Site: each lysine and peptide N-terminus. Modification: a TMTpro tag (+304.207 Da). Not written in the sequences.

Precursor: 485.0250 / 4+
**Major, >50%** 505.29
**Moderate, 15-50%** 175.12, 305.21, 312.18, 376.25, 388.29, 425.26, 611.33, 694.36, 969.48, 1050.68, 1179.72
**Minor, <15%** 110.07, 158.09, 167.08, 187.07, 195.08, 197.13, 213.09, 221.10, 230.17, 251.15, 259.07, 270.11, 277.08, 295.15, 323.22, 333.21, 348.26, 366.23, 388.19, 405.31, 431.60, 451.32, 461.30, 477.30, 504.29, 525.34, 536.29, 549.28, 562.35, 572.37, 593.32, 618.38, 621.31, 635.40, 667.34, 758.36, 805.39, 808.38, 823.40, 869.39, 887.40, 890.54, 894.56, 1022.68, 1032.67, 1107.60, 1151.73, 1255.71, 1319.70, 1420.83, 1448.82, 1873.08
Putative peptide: AEIKEM(ox)GEIHR
Chance of being right: 0.99
Modifications: oxidation on M6
Chemical formula: C71[13C]14H143N19[15N]4O25S
Error: +0.6 ppm
Cleavages seen: 9 of 10
Observed mass: 1936.071 Da
Peak identities: H immonium 110.07; y1-NH3 158.09; y1 175.12; internal-GE 187.07; internal-IH 251.15; internal-EM(ox)-H2O 259.07; internal-EM(ox) 277.08; y2-NH3 295.15; whole tag 305.21; y2 312.18; a1 348.26; b1 376.25; y3 425.26; a2 477.30; b2 505.29; y4-H2O 536.29; internal-KE 562.35; y5-H2O 593.32; y5 611.33; b3 618.38; y6-CH4SO 694.36; y6 758.36; y7-CH4SO 823.40; y7-H2O 869.39; y7 887.40; a4 1022.68; b4-H2O 1032.67; b4 1050.68; a5 1151.73; b5 1179.72; y8-CH4SO 1255.71; y8 1319.70; b8-CH4SO 1448.82

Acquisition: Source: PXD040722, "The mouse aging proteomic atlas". Organism of origin: Mus musculus. Conditions of this sample: strain: C57BL/6J; genotype: wild type; mixed in run: ages 6, 15, 24 and 30 months. The enzyme used for digestion was trypsin. Note that the instrument was Orbitrap Fusion Lumos.